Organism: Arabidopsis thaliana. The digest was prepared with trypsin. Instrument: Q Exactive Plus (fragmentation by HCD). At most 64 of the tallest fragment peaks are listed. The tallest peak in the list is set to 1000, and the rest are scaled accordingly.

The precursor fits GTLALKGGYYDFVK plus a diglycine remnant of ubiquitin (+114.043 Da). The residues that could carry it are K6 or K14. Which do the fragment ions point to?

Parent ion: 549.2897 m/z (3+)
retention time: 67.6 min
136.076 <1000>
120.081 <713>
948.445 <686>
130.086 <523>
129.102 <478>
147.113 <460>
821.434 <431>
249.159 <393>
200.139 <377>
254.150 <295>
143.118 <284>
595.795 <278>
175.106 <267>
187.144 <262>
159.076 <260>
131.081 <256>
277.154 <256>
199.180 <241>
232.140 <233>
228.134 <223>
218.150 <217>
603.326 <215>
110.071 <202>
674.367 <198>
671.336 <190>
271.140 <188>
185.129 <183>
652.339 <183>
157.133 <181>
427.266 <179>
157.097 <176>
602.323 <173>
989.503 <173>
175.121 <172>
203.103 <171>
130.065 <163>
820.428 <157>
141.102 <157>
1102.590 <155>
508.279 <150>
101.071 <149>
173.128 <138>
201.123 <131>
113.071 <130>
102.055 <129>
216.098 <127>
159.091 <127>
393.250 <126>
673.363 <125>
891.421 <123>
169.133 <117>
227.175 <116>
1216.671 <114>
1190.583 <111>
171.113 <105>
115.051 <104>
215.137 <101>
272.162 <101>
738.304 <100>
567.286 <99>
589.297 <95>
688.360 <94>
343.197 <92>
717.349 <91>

The location is K6: GTLALK(+114.04)GGYYDFVK. y1 at 147.113, y4 at 508.279 and y5 at 671.336: consistent with K6, not with K14.

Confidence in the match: very strong
Interpreted peaks: Imm-F 120.08, y1-H2O 129.10, y1-NH3 130.09, a2 131.08, Imm-Y 136.08, y1 147.11, b2 159.08, b3-H2O 254.15, b3 272.16, b4 343.20, y3 393.25, int ALK(+114.04) 427.27, y4 508.28, y9 2+ 595.80, y10 2+ 652.34, y5 671.34, y7 891.42, y8 948.45, y9 1190.58